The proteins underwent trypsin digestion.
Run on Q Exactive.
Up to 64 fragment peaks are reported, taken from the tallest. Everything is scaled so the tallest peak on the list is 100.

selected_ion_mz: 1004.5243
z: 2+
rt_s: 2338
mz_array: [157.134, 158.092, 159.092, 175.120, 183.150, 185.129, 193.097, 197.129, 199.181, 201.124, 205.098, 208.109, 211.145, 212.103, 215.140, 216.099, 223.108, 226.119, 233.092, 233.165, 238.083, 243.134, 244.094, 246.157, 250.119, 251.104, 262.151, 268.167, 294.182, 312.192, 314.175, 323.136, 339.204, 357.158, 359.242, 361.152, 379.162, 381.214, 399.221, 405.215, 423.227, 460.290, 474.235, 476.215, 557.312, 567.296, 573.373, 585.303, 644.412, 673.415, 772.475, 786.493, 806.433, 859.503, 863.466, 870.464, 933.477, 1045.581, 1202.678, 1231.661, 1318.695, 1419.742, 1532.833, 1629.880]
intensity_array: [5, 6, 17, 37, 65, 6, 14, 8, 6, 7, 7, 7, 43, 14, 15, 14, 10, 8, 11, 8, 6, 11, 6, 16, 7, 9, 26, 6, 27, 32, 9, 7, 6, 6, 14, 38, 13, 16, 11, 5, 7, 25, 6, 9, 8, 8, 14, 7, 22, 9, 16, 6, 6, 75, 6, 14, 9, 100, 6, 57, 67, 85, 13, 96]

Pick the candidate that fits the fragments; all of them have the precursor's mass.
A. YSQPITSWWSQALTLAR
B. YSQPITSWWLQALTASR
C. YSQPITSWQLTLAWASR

Option A. Matched b and y ions by option: 17 for A, 12 for B and 11 for C.

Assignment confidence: very strong
Peak annotations: int AL-CO 157.134 | y1-NH3 158.092 | immonium W 159.092 | y1 175.120 | int PI-CO 183.150 | int AL 185.129 | int IT-H2O 197.129 | int PI 211.145 | int IT 215.140 | int SQ 216.099 | a2 223.108 | int QP 226.119 | b2-H2O 233.092 | y2 246.157 | b2 251.104 | int PIT-H2O 294.182 | int PIT 312.192 | int QPI 339.204 | y3 359.242 | b3-H2O 361.152 | b3 379.162 | y4 460.290 | b4 476.215 | y5 573.373 | int PITSW 585.303 | y6 644.412 | y7 772.475 | y14-H2O^2+ 806.433 | y8 859.503 | y15-H2O^2+ 870.464 | y9 1045.581 | y10 1231.661 | y11 1318.695 | y12 1419.742 | y13 1532.833 | y14 1629.880